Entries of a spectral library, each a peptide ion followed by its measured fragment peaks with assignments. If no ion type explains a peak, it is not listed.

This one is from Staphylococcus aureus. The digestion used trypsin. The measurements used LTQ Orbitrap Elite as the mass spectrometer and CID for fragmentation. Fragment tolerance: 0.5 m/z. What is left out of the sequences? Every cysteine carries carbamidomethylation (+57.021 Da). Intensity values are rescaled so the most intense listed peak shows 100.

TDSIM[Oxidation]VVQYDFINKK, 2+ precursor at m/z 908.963
1400.8, 26 (y11+);
1254.8, 26 (y10+ isotope);
1253.7, 31 (y10+);
1236.9, 15 (y10-NH3+);
1168.8, 36 (b10+);
1155.7, 44 (y9+ isotope);
1154.8, 76 (y9+);
1056.6, 30 (y8+ isotope);
1055.7, 58 (y8+);
1053.5, 16 (b9+);
927.5, 49 (y7+);
899.9, 41 (precursor-H2O++);
874.5, 17 (b8-NH3+ isotope);
873.4, 24 (b8-NH3+);
801.4, 100 (y13++);
764.6, 37 (y6+);
762.7, 15 (b7+);
744.4, 21 (b7-H2O+);
701.1, 41 (y11++);
663.4, 24 (b6+);
650.5, 16 (y5+ isotope);
649.5, 71 (y5+)
P(correct): 99%

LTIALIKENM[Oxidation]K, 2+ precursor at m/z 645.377
1075.7, 11 (y9+);
963.6, 10 (y8+ isotope);
962.7, 20 (y8+);
891.6, 30 (y7+);
882.6, 15 (b8+);
779.4, 14 (y6+ isotope);
778.4, 78 (y6+);
665.3, 50 (y5+);
636.6, 100 (precursor-H2O++);
625.4, 27 (b6+);
589.0, 55 (y10++);
538.5, 88 (y9++);
537.4, 32 (y4+);
512.5, 20 (b5+);
494.4, 45 (b5-H2O+);
408.4, 14 (y3+);
399.5, 18 (b4+);
381.3, 22 (b4-H2O+);
371.2, 8 (a4+);
310.1, 14 (b3-H2O+)
P(correct): 99%